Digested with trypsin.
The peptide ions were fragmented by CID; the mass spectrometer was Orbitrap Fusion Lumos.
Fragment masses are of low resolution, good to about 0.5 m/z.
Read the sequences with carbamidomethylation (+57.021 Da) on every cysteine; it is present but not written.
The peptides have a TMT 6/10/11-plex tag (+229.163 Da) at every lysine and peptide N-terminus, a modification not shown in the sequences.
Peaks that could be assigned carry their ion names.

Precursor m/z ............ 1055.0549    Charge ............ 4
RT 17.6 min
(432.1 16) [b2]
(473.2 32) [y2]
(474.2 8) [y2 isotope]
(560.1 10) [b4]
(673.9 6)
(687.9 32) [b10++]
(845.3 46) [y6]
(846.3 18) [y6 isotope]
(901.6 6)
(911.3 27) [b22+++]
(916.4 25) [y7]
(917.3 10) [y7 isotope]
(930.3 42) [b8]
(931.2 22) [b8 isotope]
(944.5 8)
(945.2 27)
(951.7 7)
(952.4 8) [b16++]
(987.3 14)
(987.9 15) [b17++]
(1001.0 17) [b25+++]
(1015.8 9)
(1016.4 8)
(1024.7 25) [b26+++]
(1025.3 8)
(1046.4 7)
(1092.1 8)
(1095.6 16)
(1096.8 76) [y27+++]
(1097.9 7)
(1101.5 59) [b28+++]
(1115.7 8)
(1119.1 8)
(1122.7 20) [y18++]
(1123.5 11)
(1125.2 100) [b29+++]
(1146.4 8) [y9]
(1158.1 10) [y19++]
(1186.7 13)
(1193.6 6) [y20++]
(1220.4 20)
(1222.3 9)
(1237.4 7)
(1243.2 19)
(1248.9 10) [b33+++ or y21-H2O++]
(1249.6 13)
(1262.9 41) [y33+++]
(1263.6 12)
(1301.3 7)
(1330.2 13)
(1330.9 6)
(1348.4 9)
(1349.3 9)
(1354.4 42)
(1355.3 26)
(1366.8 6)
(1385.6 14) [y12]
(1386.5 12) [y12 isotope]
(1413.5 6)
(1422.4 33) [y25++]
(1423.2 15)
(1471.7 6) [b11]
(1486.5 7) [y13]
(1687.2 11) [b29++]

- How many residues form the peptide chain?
  A total of 35 residues.

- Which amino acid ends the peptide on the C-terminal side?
  K (lysine).

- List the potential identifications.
  SDGAPASDSKPGSSEAAPSSKETPAATEAPSSTPK, high

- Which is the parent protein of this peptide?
  Brain acid soluble protein 1 (BASP1, P80723), residues 164 to 198.